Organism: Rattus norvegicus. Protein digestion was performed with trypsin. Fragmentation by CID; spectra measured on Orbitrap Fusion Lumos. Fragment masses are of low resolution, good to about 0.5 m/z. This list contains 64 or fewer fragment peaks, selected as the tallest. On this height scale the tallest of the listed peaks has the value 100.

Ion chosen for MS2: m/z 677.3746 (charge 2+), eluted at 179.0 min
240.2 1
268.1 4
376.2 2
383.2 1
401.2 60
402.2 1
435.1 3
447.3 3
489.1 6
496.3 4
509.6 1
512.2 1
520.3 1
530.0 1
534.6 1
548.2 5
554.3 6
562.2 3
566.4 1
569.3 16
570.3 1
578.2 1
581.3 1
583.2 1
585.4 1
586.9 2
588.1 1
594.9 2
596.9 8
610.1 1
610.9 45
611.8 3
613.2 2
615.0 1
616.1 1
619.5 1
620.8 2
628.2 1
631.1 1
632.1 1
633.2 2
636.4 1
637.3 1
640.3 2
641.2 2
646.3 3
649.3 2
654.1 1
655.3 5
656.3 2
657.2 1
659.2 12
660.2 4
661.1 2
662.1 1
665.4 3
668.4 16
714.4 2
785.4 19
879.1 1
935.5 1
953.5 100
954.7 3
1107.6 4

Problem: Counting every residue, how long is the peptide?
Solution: The peptide has 11 residues.

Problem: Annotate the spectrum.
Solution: [(401.2, "y4"), (569.3, "y6"), (640.3, "y7"), (785.4, "b5"), (953.5, "b7"), (1107.6, "b9"), (668.4, "prec-H2O(2+)"), (402.2, "y4 13C"), (570.3, "y6 13C"), (954.7, "b7 13C")]

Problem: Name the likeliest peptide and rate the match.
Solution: (+229.16)-IIEEAPAPGID, 99%

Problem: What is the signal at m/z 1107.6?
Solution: m/z 1107.6 represents b9, namely the first 9 residues (IIEEAPAPG), charge 1+.

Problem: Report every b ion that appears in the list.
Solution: b5, b7 and b9.

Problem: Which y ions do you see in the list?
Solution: y4, y6 and y7.

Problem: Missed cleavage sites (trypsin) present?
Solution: No site was missed.